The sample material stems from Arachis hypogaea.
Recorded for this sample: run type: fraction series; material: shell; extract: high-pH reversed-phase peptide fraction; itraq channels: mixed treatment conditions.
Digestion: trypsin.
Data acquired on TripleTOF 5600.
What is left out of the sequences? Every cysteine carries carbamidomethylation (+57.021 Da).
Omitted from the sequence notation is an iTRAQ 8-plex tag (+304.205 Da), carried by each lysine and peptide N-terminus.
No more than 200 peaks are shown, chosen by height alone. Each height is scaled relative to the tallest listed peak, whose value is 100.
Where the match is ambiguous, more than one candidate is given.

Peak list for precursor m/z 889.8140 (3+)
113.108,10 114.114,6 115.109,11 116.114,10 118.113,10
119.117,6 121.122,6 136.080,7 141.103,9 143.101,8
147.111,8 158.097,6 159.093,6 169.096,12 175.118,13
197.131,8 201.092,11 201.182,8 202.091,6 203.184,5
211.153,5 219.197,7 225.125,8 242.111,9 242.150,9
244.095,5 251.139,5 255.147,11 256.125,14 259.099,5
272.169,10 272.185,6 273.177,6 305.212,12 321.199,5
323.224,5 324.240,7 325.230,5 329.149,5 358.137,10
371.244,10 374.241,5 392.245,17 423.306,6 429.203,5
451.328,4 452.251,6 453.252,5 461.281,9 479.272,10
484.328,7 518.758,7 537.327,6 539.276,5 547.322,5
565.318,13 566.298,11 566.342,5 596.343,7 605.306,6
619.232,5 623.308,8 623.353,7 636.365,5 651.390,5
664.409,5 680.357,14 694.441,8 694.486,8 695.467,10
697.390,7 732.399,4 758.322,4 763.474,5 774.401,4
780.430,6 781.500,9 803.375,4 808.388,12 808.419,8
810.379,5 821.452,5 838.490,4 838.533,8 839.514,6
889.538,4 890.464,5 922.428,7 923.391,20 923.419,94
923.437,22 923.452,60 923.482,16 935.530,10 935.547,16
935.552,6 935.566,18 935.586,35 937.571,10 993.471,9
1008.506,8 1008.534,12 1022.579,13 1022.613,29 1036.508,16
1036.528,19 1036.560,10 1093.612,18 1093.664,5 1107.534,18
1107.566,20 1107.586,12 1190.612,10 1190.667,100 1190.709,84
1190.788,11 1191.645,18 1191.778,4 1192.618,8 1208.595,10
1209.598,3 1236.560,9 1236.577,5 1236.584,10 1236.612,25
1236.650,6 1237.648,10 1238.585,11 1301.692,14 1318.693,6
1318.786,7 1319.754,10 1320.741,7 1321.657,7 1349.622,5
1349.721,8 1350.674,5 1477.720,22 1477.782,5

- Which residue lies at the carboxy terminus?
  Arginine (R).

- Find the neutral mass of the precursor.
  2666.420 Da [(m/z − 1.00728) × 3].

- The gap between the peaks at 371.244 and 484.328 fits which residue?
  They sit 113.084 apart, and that matches leucine or isoleucine (L/I) (residue mass 113.084).

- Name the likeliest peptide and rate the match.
  SSSGGQDIAELQPASPGSPLLVPR [0.99]

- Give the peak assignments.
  {"113.108": "reporter ion", "114.114": "reporter ion", "115.109": "reporter ion", "116.114": "reporter ion", "118.113": "reporter ion", "119.117": "reporter ion", "121.122": "reporter ion", "158.097": "y(1)-NH3+", "175.118": "y(1)+", "255.147": "y(2)-NH3+", "272.169": "y(2)+", "305.212": "cleaved tag", "329.149": "SPGS internal", "358.137": "GGQD internal", "371.244": "y(3)+", "392.245": "b(1)+", "429.203": "DIAE internal", "452.251": "PGSPL internal", "479.272": "b(2)+", "484.328": "y(4)+", "547.322": "y(11)++", "566.298": "b(3)+", "680.357": "b(5)+", "763.474": "y(7)-H2O+", "781.500": "y(7)+", "808.419": "b(6)+", "838.533": "y(8)+", "923.437": "b(7)+", "935.566": "y(9)+", "1008.534": "a(8)+", "1022.613": "y(10)+", "1036.528": "b(8)+", "1093.664": "y(11)+", "1107.566": "b(9)+", "1190.709": "y(12)+", "1236.612": "b(10)+", "1349.721": "b(11)+", "1477.720": "b(12)+"}

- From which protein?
  4-hydroxy-3-methylbut-2-en-1-yl diphosphate synthase (ferredoxin), chloroplastic (Ahy_A08g039301, A0A445BVW2), residues 121 to 144; the same sequence is also encoded elsewhere (other genes: 1).

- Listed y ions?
  y1, y2, y3, y4, y7, y8, y9, y10, y11 and y12.

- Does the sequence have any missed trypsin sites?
  No site was missed.

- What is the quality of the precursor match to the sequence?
  Referenced to the computed m/z of 889.8133, the error is +0.7 ppm.